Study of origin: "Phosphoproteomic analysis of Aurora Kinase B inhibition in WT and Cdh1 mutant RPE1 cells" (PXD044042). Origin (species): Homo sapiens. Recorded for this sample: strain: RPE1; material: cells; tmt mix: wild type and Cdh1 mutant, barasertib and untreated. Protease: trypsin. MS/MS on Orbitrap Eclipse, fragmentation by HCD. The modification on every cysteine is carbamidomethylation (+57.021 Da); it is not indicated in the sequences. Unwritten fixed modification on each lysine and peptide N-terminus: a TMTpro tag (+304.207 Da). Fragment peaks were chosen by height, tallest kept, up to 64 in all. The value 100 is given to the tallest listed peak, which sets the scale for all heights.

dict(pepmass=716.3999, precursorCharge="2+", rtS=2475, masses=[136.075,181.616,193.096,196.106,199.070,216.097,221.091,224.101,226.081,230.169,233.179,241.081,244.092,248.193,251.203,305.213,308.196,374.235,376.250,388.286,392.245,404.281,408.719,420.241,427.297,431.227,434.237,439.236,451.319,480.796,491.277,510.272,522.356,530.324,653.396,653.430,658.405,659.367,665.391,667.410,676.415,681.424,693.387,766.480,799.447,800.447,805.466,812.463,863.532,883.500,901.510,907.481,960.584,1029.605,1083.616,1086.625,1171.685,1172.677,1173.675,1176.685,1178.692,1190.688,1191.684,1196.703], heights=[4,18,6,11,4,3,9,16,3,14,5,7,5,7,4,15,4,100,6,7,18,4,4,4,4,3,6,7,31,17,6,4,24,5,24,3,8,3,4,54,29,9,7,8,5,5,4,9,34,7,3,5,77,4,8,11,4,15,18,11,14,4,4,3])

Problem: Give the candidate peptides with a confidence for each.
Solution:
- S[Phospho]PPLMAK, very strong, 99%

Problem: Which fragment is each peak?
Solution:
- y6, 960.584
- p-H3PO4++, 667.410
- y5, 863.532
- y1, 451.319
- y3, 653.396
- y2, 522.356
- y6++, 480.796
- intact tag, 305.213
- b5-H3PO4, 812.463
- b4-H3PO4, 681.424
- y4, 766.480
- PPLM internal, 439.236
- b6-H3PO4, 883.500
- PPL internal, 308.196
- PPLMA internal, 510.272

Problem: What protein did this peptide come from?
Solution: DENN domain-containing protein 4C (DENND4C, Q5VZ89), residues 741 to 747.